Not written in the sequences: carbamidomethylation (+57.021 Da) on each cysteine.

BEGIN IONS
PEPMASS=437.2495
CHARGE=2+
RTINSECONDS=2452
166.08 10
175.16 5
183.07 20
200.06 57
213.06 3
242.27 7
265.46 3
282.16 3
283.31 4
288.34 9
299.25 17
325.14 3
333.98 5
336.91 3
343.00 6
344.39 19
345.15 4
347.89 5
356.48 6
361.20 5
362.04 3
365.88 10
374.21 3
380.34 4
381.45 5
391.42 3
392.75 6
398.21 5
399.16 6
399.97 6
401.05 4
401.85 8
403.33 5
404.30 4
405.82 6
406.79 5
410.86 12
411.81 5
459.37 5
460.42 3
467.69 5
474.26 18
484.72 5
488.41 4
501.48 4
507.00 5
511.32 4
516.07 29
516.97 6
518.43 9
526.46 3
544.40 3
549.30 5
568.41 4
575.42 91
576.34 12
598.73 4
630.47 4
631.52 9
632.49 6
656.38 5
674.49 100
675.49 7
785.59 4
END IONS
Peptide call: AQVTWLR [99%]
Chemical formula: C40H64N12O10
Calculated mass: 872.4868 Da
Share of listed intensity explained: 54%
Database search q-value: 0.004
Residues the ladder does not order: none
Fragment annotation:
mz,ion
175.16,y1
288.34,y2
474.26,y3
575.42,y4
674.49,y5
401.85,y6++
200.06,b2
299.25,b3
183.07,b2-NH3
282.16,b3-NH3
568.41,b5-H2O
576.34,y4 M+1
675.49,y5 M+1

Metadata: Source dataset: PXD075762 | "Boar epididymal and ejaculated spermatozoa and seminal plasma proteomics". The sample is from Sus scrofa domesticus. SDS protein extraction, SDS-PAGE (4-20%) cut into 20 bands, in-gel digestion, C18 zip-tip cleanup; nanoLC (PepMap C18 50 cm, 90 min gradient) on LTQ Orbitrap Velos, positive DDA top-20 CID. Conditions of this sample: strain: Pietrain; material: ejaculated spermatozoa; health: mature fertile; fraction: gel band 3; extract: SDS extraction, SDS-PAGE in-gel tryptic digest. The digestion used trypsin. Instrument and fragmentation method: LTQ Orbitrap Velos, CID. Fragment masses are of low resolution, good to about 0.5 m/z.